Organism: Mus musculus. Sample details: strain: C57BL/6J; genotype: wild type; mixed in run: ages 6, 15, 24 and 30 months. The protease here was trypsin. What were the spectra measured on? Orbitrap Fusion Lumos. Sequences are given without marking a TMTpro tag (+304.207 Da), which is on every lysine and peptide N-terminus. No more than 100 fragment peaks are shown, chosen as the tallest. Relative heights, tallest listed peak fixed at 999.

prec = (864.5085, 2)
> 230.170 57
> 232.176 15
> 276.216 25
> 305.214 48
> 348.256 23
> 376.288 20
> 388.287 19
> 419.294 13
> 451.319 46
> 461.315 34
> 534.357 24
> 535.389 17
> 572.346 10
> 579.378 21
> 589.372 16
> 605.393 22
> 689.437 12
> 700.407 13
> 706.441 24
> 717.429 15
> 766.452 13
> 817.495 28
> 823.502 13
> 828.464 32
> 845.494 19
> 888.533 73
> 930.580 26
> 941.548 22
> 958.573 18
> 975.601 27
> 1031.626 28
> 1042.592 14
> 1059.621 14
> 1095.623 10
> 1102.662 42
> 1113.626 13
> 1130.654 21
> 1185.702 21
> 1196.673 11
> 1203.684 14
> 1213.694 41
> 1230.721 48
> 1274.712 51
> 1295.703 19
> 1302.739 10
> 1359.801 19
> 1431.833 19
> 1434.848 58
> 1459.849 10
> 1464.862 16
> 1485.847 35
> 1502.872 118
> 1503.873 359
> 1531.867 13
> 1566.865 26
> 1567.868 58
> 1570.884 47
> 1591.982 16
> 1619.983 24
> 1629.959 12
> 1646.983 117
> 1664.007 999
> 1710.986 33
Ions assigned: 451.32 y(1) | 461.32 b(1) | 589.37 b(2) | 717.43 b(3) | 845.49 b(4) | 958.57 b(5) | 1059.62 b(6) | 1130.65 b(7) | 534.36 y(2)-CH4SO | 605.39 y(3)-CH4SO | 706.44 y(4)-CH4SO | 572.35 b(2)-NH3 | 700.41 b(3)-NH3 | 828.46 b(4)-NH3 | 941.55 b(5)-NH3 | 1042.59 b(6)-NH3 | 1113.63 b(7)-NH3 | 1213.69 b(8)-CH4SO | 689.44 a(3) | 817.50 a(4) | 930.58 a(5) | 1031.63 a(6) | 1102.66 a(7) | 305.21 whole tag
Candidates, best first:
* RQQQLTAM[Oxidation]K: 90%
Chemical formula: C61[13C]14H132N18[15N]4O21S
Monoisotopic mass: 1727.0009 Da
Explained intensity: 19%
Measured neutral mass: 1727.002 Da
Residues whose order the peaks leave open: none